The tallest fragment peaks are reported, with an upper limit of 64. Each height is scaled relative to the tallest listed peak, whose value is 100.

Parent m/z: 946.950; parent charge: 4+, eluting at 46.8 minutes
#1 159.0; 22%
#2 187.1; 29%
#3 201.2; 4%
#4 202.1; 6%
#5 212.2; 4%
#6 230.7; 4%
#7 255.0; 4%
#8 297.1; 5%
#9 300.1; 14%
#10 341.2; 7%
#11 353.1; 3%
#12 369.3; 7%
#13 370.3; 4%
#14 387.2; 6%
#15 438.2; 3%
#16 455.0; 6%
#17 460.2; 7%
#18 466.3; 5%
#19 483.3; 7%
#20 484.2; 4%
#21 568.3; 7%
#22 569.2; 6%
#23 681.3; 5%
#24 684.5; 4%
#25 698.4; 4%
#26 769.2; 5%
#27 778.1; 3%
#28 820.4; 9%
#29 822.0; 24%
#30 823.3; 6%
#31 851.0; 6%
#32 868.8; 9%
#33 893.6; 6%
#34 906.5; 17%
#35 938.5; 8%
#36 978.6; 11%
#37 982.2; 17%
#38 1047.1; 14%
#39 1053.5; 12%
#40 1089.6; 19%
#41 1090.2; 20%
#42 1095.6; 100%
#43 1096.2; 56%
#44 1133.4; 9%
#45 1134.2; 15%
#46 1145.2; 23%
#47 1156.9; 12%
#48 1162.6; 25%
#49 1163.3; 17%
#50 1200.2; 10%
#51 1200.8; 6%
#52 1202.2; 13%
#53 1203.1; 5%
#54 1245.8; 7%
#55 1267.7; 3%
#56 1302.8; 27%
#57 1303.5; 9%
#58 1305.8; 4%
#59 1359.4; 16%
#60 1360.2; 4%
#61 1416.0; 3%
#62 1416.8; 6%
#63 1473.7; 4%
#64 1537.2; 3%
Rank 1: SVISNPNENLINSNPVHNSDSANTEQAYLSDRER
Confidence: 0.99
Competing matches: none
Elemental formula: C155H246N50O61
Cleavages seen: 17 of 33
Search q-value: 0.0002
Taxon: Mus musculus
Measured neutral mass: 3783.771 Da
Annotated peaks:
ion	m/z
a2	159.0
b2	187.1
y3^2	230.7
b3	300.1
b4-18	369.3
b4	387.2
y3	460.2
b5-18	483.3
y18^3	698.4
y14^2	820.4
b8-18	823.3
b17-18^2 or y24^3	906.5
y7	938.5
y17^2	978.6
y26^3	982.2
y18^2	1047.1
y29^3	1095.6
y19^2	1096.2
y20^2	1145.2
y31^3	1162.6
y21^2	1202.2
y22^2	1245.8
a12	1267.7
y23^2	1302.8
y24^2	1359.4
y27^2	1537.2

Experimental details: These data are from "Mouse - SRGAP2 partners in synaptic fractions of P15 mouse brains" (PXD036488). Derived from Mus musculus. Conditions of this sample: strain: Swiss; material: brain synaptic membrane fraction; time: postnatal day 15; extract: co-immunoprecipitation, on-bead tryptic digest. The proteins underwent trypsin digestion. The fragmentation method was HCD, and the measurements were made on Orbitrap Fusion. The fragment scans are low resolution (about ±0.5 m/z).